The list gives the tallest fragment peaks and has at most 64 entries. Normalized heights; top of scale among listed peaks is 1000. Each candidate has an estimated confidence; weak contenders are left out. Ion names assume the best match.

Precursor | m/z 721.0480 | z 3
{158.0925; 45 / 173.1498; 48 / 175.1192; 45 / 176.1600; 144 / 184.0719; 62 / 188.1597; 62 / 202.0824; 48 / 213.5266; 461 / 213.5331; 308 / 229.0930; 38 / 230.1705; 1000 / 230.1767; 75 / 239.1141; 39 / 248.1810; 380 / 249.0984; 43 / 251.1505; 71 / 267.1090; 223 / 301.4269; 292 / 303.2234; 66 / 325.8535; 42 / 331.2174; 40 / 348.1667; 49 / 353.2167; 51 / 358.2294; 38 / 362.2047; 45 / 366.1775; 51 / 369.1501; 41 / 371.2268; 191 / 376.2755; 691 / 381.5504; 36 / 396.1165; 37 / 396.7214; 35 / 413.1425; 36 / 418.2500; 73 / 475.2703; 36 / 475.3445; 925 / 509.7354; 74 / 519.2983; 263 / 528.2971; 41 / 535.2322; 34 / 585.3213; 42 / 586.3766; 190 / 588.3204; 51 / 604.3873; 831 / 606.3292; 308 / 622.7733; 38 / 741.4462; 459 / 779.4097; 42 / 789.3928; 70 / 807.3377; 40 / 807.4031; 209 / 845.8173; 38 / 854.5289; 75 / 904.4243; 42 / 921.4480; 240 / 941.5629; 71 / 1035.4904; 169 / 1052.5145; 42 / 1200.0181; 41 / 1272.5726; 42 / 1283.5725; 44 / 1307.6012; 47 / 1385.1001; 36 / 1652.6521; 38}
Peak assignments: [(376.2755, "y1"), (475.3445, "y2"), (604.3873, "y3"), (741.4462, "y4"), (371.2268, "y4 2+"), (854.5289, "y5"), (941.5629, "y6"), (331.2174, "b1"), (418.2500, "b2"), (519.2983, "b3"), (606.3292, "b4"), (807.4031, "b6"), (921.4480, "b7"), (1035.4904, "b8"), (1307.6012, "b11"), (586.3766, "y3-H2O"), (588.3204, "b4-H2O"), (789.3928, "b6-H2O"), (904.4243, "b7-NH3"), (303.2234, "a1"), (779.4097, "a6"), (184.0719, "internal-SN-H2O"), (202.0824, "internal-SN"), (229.0930, "internal-NN"), (239.1141, "internal-HE-CO"), (249.0984, "internal-HE-H2O"), (251.1505, "internal-LH"), (267.1090, "internal-HE"), (348.1667, "internal-HEV-H2O"), (366.1775, "internal-HEV"), (230.1705, "tag ion")]
Best match: (+229.16)-TSTSNSNNNASLHEVK(+229.16)
Confidence: confident, 99%
Mods: a TMT 6/10/11-plex tag on the N-terminus and a TMT 6/10/11-plex tag on K16
Elemental formula: C83[13C]8H151N25[15N]2O33
Calculated mass: 2160.1177 Da
Mass error: +2.1 ppm
Matched intensity: 70%
Cleavages seen: 13 of 15

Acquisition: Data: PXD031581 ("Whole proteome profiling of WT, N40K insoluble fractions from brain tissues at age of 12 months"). Sample species: Mus musculus. Experimental condition: run type: fraction series; material: hippocampus; time: 12 months of age; extract: RIPA-insoluble fraction (8 M urea, 2% SDS); tmt mix: wild type and N40K transgenic; fraction: 35. The proteins were cleaved with trypsin. Setup: Q Exactive HF, HCD.